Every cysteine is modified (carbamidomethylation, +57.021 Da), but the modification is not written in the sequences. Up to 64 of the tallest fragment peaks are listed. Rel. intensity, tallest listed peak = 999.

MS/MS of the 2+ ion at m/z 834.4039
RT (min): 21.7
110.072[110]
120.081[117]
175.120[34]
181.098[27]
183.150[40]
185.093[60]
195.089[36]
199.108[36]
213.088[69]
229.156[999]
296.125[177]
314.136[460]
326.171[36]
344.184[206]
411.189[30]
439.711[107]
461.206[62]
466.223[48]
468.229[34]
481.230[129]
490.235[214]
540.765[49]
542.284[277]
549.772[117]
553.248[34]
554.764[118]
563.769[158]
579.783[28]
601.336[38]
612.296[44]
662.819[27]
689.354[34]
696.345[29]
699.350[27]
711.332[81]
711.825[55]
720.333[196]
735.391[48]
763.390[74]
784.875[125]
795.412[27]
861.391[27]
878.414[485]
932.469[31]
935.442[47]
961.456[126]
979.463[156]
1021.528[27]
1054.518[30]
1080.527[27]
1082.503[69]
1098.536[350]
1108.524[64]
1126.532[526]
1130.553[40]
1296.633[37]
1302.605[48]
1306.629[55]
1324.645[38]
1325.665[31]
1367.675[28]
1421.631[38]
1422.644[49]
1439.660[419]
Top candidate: HGDRSPIDTFPTDPI (secure, 99%)
Calculated monoisotopic mass: 1666.7951 Da
Precursor mass error: -1.1 ppm
Bonds covered: 9 of 14
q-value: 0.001
Source protein: Prostatic acid phosphatase (ACP3, P15309)
Precursor neutral mass: 1666.793 Da
Specificity: one end was not made by the enzyme
Stretches of unproven order: H1-G2, D3-S5, P6-I7, P14-I15
Peak assignments:
110.072  immonium H
120.081  immonium F
181.098  int PT-H2O
185.093  int SP
195.089  b2
199.108  int PT
213.088  int DP
229.156  y2
296.125  int PTD-H2O
314.136  int PTD
326.171  y3-H2O
344.184  y3
411.189  int PTDP
439.711  b8++
461.206  int DTFP
481.230  b9-H2O++
490.235  b9++
542.284  y5
553.248  b5
554.764  b10-H2O++
563.769  b10++
612.296  b11++
662.819  b12++
689.354  y6
711.332  b13-H2O++
711.825  b13-NH3++
720.333  b13++
735.391  a7
763.390  b7
861.391  b8-NH3
878.414  b8
961.456  b9-H2O
979.463  b9
1098.536  a10
1108.524  b10-H2O
1126.532  b10
1306.629  b12-H2O
1422.644  b13-NH3
1439.660  b13

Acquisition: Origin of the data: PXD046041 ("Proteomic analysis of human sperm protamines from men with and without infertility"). Species sampled: Homo sapiens. Proteins were cut into peptides with trypsin. Recorded on Orbitrap Fusion Lumos.